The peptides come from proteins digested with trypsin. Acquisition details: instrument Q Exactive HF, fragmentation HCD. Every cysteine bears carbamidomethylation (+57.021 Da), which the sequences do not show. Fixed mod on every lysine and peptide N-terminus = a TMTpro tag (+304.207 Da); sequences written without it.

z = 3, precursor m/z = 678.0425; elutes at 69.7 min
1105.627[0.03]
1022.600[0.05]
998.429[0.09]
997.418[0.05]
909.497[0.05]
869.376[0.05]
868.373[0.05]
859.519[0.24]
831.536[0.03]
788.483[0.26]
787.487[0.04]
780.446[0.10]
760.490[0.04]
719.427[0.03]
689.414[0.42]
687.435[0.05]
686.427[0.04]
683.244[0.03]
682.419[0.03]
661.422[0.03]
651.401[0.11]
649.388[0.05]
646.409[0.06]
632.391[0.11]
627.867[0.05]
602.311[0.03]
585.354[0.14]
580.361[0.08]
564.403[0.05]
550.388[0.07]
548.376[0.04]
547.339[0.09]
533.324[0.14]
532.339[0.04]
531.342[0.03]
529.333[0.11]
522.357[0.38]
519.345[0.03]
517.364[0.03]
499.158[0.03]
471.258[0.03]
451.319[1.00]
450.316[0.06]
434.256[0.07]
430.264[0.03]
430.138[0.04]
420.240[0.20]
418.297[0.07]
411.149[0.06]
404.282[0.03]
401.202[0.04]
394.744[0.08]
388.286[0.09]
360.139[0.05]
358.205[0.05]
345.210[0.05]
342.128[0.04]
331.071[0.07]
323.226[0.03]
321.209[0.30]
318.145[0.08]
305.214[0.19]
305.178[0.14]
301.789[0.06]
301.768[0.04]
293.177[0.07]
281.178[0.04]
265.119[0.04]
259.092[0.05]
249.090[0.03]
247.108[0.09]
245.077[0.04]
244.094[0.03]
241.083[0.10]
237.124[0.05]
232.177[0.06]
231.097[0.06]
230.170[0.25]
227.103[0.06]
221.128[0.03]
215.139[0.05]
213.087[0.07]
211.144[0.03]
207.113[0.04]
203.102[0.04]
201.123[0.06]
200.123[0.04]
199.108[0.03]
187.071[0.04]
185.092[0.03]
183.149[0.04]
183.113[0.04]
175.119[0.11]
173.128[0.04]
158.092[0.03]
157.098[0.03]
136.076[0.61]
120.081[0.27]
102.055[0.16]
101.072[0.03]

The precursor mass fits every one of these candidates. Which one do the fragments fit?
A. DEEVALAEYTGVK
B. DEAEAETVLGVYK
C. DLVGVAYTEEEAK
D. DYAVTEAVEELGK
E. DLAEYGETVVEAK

Answer: C
Totals of matched b and y ions: 3 for A, 2 for B, 11 for C, 2 for D and 5 for E.

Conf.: 99%
Explained peaks:
E immonium 102.06
Y immonium 136.08
int(VG) 157.10
int(TE-CO) 203.10
int(TE-H2O) 213.09
int(TE) 231.10
int(YT-CO) 237.12
int(EE-H2O) 241.08
int(YT-H2O) 247.11
int(EE) 259.09
int(YT) 265.12
cleaved tag 305.21
int(TEE-H2O) 342.13
int(TEE) 360.14
b1 420.24
y1 451.32
y2 522.36
b2 533.32
b3 632.39
y3 651.40
a4 661.42
b4 689.41
a5 760.49
y4 780.45
b5 788.48
b6 859.52
y5 909.50
b8-H2O 1105.63